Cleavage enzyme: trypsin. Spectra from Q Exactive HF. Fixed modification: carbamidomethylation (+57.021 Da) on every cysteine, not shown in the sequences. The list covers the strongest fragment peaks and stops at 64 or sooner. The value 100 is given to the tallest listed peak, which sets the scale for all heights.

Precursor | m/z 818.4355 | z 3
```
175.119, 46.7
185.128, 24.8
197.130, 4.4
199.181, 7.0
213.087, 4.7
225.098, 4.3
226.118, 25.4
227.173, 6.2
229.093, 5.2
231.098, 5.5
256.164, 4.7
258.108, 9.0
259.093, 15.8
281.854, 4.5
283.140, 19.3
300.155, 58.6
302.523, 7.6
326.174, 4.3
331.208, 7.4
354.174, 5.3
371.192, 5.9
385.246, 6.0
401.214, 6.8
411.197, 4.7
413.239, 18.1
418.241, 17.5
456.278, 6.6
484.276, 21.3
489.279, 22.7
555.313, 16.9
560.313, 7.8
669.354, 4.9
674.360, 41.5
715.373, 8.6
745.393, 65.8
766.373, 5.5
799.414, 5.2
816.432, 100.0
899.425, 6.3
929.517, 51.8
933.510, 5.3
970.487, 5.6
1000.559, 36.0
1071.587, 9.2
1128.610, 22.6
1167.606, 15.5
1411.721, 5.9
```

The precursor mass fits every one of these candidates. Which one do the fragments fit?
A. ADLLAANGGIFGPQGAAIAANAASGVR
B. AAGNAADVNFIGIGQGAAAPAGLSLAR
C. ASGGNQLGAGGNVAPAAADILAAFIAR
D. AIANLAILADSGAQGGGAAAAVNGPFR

Option: A; peptide: ADLLAANGGIFGPQGAAIAANAASGVR. Looking at matched b and y ions, we get 17 for A, 1 for B, 1 for C and 3 for D.

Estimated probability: 99%
Assigned peaks: y1 175.119, y3 331.208, y4 418.241, y5 489.279, y6 560.313, y7 674.360, y8 745.393, y9 816.432, y10 929.517, y11 1000.559, y12 1071.587, y13 1128.610, b3 300.155, b4 413.239, b5 484.276, b6 555.313, b7 669.354, y4-NH3 401.214, b9-NH3 766.373, a4 385.246, a5 456.278, internal-LA 185.128, internal-LL-CO 199.181, internal-PQ 226.118, internal-LL 227.173, internal-NGG 229.093, internal-LAA 256.164, internal-GPQ 283.140, internal-PQGA 354.174